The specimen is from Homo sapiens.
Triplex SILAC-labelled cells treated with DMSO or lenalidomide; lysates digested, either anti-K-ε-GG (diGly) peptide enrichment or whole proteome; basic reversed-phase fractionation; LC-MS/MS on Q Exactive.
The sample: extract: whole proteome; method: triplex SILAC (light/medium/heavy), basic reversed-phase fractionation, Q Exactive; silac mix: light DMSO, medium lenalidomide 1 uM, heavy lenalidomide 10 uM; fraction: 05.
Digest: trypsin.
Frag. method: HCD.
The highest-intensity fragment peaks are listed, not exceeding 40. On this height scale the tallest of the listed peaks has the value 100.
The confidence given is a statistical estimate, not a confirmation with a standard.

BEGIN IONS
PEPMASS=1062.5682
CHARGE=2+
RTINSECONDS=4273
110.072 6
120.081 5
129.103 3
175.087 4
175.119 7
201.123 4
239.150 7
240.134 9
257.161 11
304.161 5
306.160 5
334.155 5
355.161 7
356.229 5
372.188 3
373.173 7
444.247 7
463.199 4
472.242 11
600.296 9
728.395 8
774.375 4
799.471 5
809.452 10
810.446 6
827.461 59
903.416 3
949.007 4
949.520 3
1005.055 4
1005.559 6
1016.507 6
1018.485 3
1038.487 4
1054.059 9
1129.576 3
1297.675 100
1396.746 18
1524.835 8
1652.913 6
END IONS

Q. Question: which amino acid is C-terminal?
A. R, arginine.

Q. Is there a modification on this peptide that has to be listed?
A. The answer is no.

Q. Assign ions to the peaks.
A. y1 +R 175.119, y2 +E 304.161, y6 774.375, y7 +E 903.416, y8 +L 1016.507, y9 +L 1129.576, y11 +PA 1297.675, y12 +V 1396.746, y13 +K 1524.835, y14 +Q 1652.913, y18++ 1005.055, b4 373.173, b5 +V 472.242, b6 +Q 600.296, b7 +K 728.395, b8 +V 827.461, b4-H2O 355.161, b8-H2O 809.452, b8-NH3 810.446, a2 201.123, a5 444.247, a8 799.471, parent-NH3++ 1054.059, QK internal 257.161, VQK internal 356.229, SGVQ internal 372.188, y18++ isotope 1005.559

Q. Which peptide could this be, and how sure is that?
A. DLSGVQKVPALLENQVEER
Conf.: 99%